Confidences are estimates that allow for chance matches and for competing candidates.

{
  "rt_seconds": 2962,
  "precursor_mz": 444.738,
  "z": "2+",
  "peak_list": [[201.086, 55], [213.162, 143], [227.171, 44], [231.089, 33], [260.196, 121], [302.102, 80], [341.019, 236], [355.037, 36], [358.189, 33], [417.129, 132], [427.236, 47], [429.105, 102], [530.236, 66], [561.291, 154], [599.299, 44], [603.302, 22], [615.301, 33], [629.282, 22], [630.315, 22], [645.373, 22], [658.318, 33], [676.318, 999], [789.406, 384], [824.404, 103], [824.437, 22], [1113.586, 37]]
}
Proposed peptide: VLDDADLK (confidence 0.98)
Elemental formula: C38H65N9O15; Intensity explained: 68%; Bonds covered: 4 of 7; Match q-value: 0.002
Ion assignments: b2 213.162, y2 260.196, internal DDA 302.102, internal DDAD 417.129, y5 561.291, b6 629.282, y6-H2O 658.318, y6 676.318, y7 789.406

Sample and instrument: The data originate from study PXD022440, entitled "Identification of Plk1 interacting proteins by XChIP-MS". Origin (species): Xenopus laevis. Experimental condition: material: chromatin immunoprecipitate from sperm nuclei replicated in egg extract; extract: formaldehyde cross-linked chromatin immunoprecipitation, in-gel tryptic digest. Proteolytic enzyme: trypsin. MS instrument: TripleTOF 4600.